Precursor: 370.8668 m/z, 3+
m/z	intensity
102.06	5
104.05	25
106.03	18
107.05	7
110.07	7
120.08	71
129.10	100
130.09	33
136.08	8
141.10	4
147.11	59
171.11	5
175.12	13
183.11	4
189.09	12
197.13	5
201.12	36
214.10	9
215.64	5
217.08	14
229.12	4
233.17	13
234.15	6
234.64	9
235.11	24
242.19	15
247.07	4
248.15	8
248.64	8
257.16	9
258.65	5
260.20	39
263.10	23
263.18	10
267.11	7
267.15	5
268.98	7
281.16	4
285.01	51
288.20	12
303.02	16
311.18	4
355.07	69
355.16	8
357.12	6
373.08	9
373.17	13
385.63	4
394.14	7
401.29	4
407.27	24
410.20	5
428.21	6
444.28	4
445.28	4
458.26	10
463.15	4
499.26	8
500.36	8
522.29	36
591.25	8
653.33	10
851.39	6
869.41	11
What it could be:
  LKSEMDFLK - 99%
PTMs: none
Elemental formula: C50H83N11O15S
Intensity explained: 47%
Protein: RAB11-binding protein RELCH (RELCH, Q9P260)
Position in protein: 383-391
Stretches of unproven order: S3-E4
Explained peaks:
129.10	y1-18
120.08	immonium F
147.11	y1
260.20	y2
522.29	y4
130.09	y1-17
104.05	immonium M
407.27	y3
242.19	b2
869.41	y7
458.26	b4
653.33	y5
499.26	y8^2+
394.14	int(MDF)
851.39	b7
102.06	immonium E
463.15	int(SEMD)

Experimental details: Source organism: Homo sapiens. Conditions of this sample: material: kidney tissue; method: LC-MS/MS, Q Exactive HF. Proteolysis was carried out with trypsin. Fragmentation | HCD.